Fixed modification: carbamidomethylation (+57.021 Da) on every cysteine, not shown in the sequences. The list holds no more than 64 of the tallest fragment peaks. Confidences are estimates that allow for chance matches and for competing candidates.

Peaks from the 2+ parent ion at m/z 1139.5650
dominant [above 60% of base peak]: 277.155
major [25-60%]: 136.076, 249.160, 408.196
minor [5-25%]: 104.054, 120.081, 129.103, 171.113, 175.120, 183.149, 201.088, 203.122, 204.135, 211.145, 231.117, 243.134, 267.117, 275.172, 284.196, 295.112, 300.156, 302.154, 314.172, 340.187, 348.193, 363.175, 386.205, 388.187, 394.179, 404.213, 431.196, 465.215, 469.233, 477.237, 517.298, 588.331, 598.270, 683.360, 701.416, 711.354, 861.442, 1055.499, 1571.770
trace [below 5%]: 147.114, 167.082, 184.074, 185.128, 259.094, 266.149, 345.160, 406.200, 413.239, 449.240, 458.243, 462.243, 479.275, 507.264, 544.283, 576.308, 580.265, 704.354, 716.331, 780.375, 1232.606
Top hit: unknown
Measured neutral mass: 2277.115 Da

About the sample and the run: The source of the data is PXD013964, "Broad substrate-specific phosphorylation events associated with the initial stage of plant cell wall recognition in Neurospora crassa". The sample originates from Neurospora crassa. Experimental condition: strain: FGSC 2489; genotype: wild type; medium: Vogel's salts, pre-grown on 2% sucrose; treatment: cellobiose; dose: 0.5%; time: 2 minute. The proteins were cleaved with trypsin. The spectra were recorded on Q Exactive.